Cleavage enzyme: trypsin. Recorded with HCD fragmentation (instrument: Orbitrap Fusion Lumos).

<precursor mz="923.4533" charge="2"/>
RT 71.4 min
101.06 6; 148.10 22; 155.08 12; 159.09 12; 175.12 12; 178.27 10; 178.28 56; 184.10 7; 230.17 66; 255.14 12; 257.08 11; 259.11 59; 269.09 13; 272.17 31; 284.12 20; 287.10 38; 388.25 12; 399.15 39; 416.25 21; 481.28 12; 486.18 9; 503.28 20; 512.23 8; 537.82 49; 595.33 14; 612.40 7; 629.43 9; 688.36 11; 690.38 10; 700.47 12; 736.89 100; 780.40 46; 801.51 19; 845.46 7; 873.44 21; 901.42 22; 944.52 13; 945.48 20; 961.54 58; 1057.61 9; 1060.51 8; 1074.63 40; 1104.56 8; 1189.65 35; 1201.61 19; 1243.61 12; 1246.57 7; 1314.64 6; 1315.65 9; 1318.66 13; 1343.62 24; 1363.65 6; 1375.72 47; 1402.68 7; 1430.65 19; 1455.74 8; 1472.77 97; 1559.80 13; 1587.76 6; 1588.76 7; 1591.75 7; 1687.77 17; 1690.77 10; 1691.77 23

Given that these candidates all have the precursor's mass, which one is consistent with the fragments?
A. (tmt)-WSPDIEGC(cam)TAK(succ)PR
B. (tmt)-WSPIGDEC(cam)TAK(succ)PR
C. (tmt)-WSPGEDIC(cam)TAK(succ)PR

Pick C, (tmt)-WSPGEDIC(cam)TAK(succ)PR.

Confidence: 90%
Matched peaks:
y1	175.12
y2	272.17
y7	945.48
y8	1060.51
y10	1246.57
y11	1343.62
y12	1430.65
b1	416.25
b2	503.28
b6	901.42
y2-NH3	255.14
a1	388.25
imm. W	159.09
intact tag	230.17